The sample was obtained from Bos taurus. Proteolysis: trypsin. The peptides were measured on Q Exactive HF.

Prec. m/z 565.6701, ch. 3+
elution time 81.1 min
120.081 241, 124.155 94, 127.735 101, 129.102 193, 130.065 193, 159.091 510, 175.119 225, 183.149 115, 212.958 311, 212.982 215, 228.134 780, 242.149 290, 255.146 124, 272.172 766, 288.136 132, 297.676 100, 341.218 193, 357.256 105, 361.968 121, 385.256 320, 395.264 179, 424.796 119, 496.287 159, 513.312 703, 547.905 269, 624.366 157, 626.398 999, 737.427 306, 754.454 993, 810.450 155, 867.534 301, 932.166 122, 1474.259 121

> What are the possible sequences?
  LNLVTTWLQLQIPR: 0.99

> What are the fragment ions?
626.398: y5
754.454: y6
228.134: b2
272.172: y2
513.312: y4
159.091: imm W
385.256: y3
737.427: y6-NH3
867.534: y7
242.149: internal LQ
175.119: y1
341.218: b3
496.287: y4-NH3
624.366: b6-H2O
810.450: b7-H2O
288.136: internal TW
255.146: y2-NH3

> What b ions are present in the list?
b2 and b3.

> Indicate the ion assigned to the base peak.
Ion: y5. m/z: 626.398. Corresponds to the last 5 residues (LQIPR), charge 1+.

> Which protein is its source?
Proteasome activator complex subunit 1 (PSME1, Q4U5R3), residues 128 to 141.